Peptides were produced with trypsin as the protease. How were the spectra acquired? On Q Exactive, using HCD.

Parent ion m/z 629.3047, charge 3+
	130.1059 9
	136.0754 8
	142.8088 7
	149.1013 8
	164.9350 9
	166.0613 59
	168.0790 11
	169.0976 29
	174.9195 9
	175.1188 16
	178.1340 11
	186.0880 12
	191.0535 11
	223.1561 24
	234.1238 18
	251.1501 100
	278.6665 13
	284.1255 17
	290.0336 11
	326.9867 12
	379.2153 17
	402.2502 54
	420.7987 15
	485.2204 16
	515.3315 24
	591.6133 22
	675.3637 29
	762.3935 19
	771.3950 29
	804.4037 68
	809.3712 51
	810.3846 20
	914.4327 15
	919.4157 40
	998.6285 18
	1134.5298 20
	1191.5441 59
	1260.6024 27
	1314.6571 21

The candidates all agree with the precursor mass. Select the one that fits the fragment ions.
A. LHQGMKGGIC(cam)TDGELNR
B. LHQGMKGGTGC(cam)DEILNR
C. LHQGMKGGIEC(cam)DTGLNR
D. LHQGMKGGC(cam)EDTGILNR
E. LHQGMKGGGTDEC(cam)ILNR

E

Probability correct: 99%
Labelled peaks: 175.1188 y1 | 186.0880 QG internal | 223.1561 a2 | 251.1501 b2 | 379.2153 b3 | 402.2502 y3 | 515.3315 y4 | 591.6133 y16+++ | 675.3637 y5 | 804.4037 y6 | 809.3712 y15-H2O++ | 919.4157 y7 | 1134.5298 y10 | 1191.5441 y11